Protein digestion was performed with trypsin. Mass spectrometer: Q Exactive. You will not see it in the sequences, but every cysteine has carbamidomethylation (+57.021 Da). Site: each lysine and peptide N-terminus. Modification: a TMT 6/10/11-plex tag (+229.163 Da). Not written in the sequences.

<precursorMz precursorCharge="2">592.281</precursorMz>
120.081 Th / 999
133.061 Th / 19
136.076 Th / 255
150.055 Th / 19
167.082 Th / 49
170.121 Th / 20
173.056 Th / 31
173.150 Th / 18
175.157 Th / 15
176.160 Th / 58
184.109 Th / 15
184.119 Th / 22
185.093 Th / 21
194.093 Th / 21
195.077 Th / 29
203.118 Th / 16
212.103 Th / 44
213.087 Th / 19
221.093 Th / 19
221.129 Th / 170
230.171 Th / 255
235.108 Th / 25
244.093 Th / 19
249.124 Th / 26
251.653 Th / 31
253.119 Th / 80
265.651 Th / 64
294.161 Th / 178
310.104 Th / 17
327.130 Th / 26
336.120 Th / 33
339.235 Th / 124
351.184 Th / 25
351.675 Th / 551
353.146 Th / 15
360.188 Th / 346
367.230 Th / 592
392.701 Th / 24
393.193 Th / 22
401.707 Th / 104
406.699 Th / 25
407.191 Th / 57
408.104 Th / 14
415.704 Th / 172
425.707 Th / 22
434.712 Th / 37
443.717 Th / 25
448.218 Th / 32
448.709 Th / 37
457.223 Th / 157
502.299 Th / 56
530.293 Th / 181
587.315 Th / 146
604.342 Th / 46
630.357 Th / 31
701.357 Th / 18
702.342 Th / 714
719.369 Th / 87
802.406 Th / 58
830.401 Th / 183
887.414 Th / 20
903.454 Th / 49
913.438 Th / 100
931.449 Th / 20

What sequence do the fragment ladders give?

The uncharged mass of the precursor at m/z 592.281 (2+) is 1182.547 Da.

b ladder as read from the N-terminus, with a proton (1.007) as the base:
b1 367.230: +366.223 = H with the terminal +229.16
b2 530.293: +163.063 = Y
b3 587.315: +57.022 = G
b4 702.342: +115.027 = D
b5 830.401: +128.059 = Q
b6 931.449: +101.048 = T
Step from the final b ion to the whole peptide (MH+ - H2O): 234.10 = perhaps A + Y, or F + S, or H + P (order unknown)

These steps get as far as HYGDQT{234.10}, leaving the gaps open.

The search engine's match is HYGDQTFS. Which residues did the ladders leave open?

234.10: FS, 234.100 by calculation
Its calculated mass is 1182.551 Da, and the precursor gives 1182.547.

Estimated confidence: 95%
Assignments: 120.081 [imm F], 702.342 [b4], 367.230 [b1], 351.675 [b4(2+)], 230.171 [tag ion], 136.076 [imm Y], 830.401 [b5], 530.293 [b2], 415.704 [b5(2+)], 221.129 [internal TF-CO], 457.223 [b6-H2O(2+)], 587.315 [b3], 339.235 [a1], 913.438 [b6-H2O], 253.119 [y2], 802.406 [a5], 407.191 [b5-NH3(2+)], 502.299 [a2], 903.454 [a6], 336.120 [internal YGD], 173.056 [internal GD], 249.124 [internal TF], 235.108 [y2-H2O], 406.699 [b5-H2O(2+)], 931.449 [b6], 244.093 [internal DQ], 221.093 [internal YG]